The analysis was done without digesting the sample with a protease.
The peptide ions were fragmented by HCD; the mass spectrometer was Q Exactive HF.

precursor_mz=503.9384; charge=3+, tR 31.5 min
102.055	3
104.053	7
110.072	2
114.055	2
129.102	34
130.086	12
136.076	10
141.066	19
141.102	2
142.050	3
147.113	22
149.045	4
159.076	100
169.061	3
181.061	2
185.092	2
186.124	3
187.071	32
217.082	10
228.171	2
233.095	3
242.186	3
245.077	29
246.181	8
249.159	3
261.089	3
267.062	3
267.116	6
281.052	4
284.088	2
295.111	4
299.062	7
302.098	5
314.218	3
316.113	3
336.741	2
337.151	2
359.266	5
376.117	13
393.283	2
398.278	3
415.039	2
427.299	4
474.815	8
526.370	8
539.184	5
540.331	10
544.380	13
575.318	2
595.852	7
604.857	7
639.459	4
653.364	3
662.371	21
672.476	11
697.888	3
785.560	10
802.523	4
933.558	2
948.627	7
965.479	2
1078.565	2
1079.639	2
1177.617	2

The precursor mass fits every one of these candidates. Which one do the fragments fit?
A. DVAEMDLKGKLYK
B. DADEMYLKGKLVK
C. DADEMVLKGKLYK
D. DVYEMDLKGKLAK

B = DADEMYLKGKLVK. A count of matched b and y ions gives 2 for A, 16 for B, 9 for C and 2 for D.

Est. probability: 99%
Assignments: y(1) +K = 147.113, y(2) +V = 246.181, y(3) +L = 359.266, y(5) +GK = 544.380, y(6) +K = 672.476, y(6)(2+) = 336.741, y(7) +L = 785.560, y(7)(2+) = 393.283, y(8) +Y = 948.627, y(8)(2+) = 474.815, y(9)(2+) +M = 540.331, y(10)(2+) +E = 604.857, y(11)(2+) +D = 662.371, y(12)(2+) +A = 697.888, b(2) +DA = 187.071, b(3) +D = 302.098, y(1)-18 = 129.102, y(1)-17 = 130.086, y(2)-18 = 228.171, y(10)-18(2+) = 595.852, y(11)-18(2+) = 653.364, b(2)-18 = 169.061, b(3)-18 = 284.088, a(2) = 159.076, int KG = 186.124, int DE-28 = 217.082, int EM-28 = 233.095, int LK = 242.186, int DE = 245.077, int EM = 261.089, int MY-28 = 267.116, int MY = 295.111, int KGK = 314.218, int ADE = 316.113, int DEM = 376.117, int GKLV = 398.278, int LKGK = 427.299, int DEMY = 539.184, imm(E) = 102.055, imm(M) = 104.053, imm(Y) = 136.076